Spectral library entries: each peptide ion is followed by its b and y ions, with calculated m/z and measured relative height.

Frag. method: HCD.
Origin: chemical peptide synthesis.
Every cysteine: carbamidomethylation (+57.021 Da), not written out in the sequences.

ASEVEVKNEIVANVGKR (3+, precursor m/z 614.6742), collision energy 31
152.11=2 y2++
159.08=62 b2
175.12=57 y1
287.18=9 y5++
288.12=29 b3
303.21=3 y2
322.70=13 y6++
360.24=52 y3
372.23=35 y7++
387.19=31 b4
428.77=5 y8++
429.22=9 b8++
459.30=24 y4
493.74=21 b9++
516.23=15 b5
550.29=8 b10++
573.35=59 y5
599.82=15 b11++
644.38=100 y6
663.90=19 y12++
728.42=51 y13++
743.45=83 y7
777.95=37 y14++
842.47=18 y15++
856.54=23 y8
857.44=7 b8
885.99=11 y16++
985.58=12 y9
986.48=66 b9
1099.56=49 b10
1227.72=5 y11
1269.67=1 b12

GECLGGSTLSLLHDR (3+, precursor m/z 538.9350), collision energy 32
175.12=54 y1
187.07=48 b2
214.11=7 y3++
270.65=3 y4++
290.15=24 y2
327.19=10 y5++
347.10=66 b3
370.71=9 y6++
427.20=69 y3
477.77=11 y8++
517.21=2 b5
521.29=36 y9++
540.29=100 y4
549.80=11 y10++
578.31=78 y11++
634.85=39 y12++
653.37=30 y5
714.87=14 y13++
740.40=76 y6
853.49=27 y7
954.54=9 y8
1041.57=3 y9
1098.59=11 y10
1155.61=16 y11

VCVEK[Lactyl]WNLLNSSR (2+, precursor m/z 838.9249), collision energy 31
175.12=51 y1
262.15=13 y2
349.18=26 y3
437.71=2 b6++
463.23=49 y4
488.22=2 b4
494.73=6 b7++
495.26=1 y8++
576.31=42 y5
595.32=1 y9++
664.84=2 b10++
689.39=35 y6
803.44=90 y7
874.41=2 b6
989.52=100 y8
1189.63=57 y9
1318.68=59 y10
1328.67=2 b10
1417.74=45 y11

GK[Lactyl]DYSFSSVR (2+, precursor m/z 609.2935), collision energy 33
175.12=17 y1
258.14=32 b2
274.19=1 y2
361.22=4 y3
373.17=25 b3
448.25=12 y4
536.24=1 b4
580.78=1 y9++
595.32=17 y5
682.35=37 y6
845.42=45 y7
944.40=1 b8
960.44=100 y8

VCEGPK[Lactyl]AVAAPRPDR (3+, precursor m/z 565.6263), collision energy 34
175.12=52 y1
272.15=2 y4++
356.20=5 y6++
387.20=5 y3
391.72=5 y7++
441.25=11 y8++
446.17=3 b4
476.77=17 y9++
576.83=8 y10++
625.35=29 y11++
653.86=100 y12++
718.39=58 y13++
782.43=3 y7
952.53=4 y9

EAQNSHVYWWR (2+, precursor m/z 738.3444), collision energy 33
175.12=73 y1
201.09=8 b2
329.15=13 b3
361.20=35 y2
473.74=8 y6++
547.28=53 y3
574.28=6 y8++
667.28=7 b6
673.82=11 y10++
710.34=100 y4
766.35=14 b7
809.41=78 y5
929.41=9 b8
946.47=51 y6
1033.50=42 y7
1147.54=57 y8
1275.60=8 y9

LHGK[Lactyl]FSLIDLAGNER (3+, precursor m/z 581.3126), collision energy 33
175.12=21 y1
251.15=13 b2
273.64=1 y5++
304.16=3 y2
308.17=3 b3
330.18=3 y6++
371.70=11 b6++
418.20=5 y3
428.24=5 b7++
475.23=89 y4
484.78=2 b8++
508.29=16 b4
546.26=100 y5
655.36=19 b5
659.35=44 y6
742.39=31 b6
774.37=90 y7
855.47=49 b7
887.46=21 y8
968.56=6 b8
1000.54=2 y9
1083.58=41 b9
1087.57=1 y10

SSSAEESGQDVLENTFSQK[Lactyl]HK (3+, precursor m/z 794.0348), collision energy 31
147.11=29 y1
175.07=88 b2
262.10=47 b3
284.17=76 y2
333.14=30 b4
350.19=1 y5++
423.73=11 y6++
462.18=24 b5
474.25=11 y7++
484.29=44 y3
531.27=19 y8++
591.23=8 b6
595.79=14 y9++
612.35=27 y4
652.34=33 y10++
678.26=21 b7
699.38=61 y5
701.87=34 y11++
735.28=1 b8
759.38=33 y12++
823.41=8 y13++
846.45=55 y6
851.92=56 y14++
863.34=3 b9
895.44=96 y15++
947.49=55 y7
959.96=52 y16++
978.36=10 b10
1024.48=47 y17++
1060.00=33 y18++
1061.54=78 y8
1077.43=6 b11
1103.52=23 y19++
1147.03=3 y20++
1190.52=4 b12
1190.58=87 y9
1303.66=100 y10
1402.73=22 y11
1517.76=18 y12
1702.84=1 y14
1789.87=3 y15

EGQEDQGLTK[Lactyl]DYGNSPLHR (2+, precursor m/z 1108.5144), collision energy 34
175.12=52 y1
187.07=3 b2
312.18=32 y2
315.13=24 b3
425.26=3 y3
444.17=6 b4
522.31=51 y4
559.20=7 b5
609.35=30 y5
637.28=2 b11++
680.34=5 y11++
723.39=11 y6
744.28=4 b7
765.39=2 y13++
780.41=51 y7
857.36=2 b8
943.47=100 y8
1058.50=63 y9
1258.62=46 y10
1359.67=74 y11
1472.75=24 y12
1529.77=51 y13
1657.83=8 y14
1772.86=9 y15
1901.90=4 y16

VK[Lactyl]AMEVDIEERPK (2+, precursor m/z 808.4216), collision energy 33
147.11=15 y1
244.17=14 y2
300.19=55 b2
371.23=45 b3
400.27=12 y3
502.27=4 b4
529.31=12 y4
623.31=9 y10++
631.31=5 b5
658.35=14 y5
658.83=4 y11++
758.89=9 y12++
771.44=30 y6
886.46=30 y7
985.53=36 y8
1114.57=36 y9
1245.61=45 y10
1316.65=100 y11

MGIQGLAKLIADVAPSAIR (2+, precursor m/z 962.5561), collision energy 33
175.12=20 y1
288.20=3 y2
359.24=3 y3
446.27=2 y4
543.32=100 y5
614.36=41 y6
713.43=32 y7
783.44=39 b16++
828.46=35 y8
899.49=70 y9
1012.58=62 y10
1125.66=45 y11

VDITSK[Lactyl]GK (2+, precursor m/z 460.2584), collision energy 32
147.11=100 y1
204.13=13 y2
215.10=44 b2
296.67=1 y5++
328.19=8 b3
353.21=2 y6++
404.25=18 y3
429.23=5 b4
491.28=40 y4
516.27=3 b5
592.33=82 y5
705.41=53 y6
716.38=1 b6
773.40=1 b7
820.44=49 y7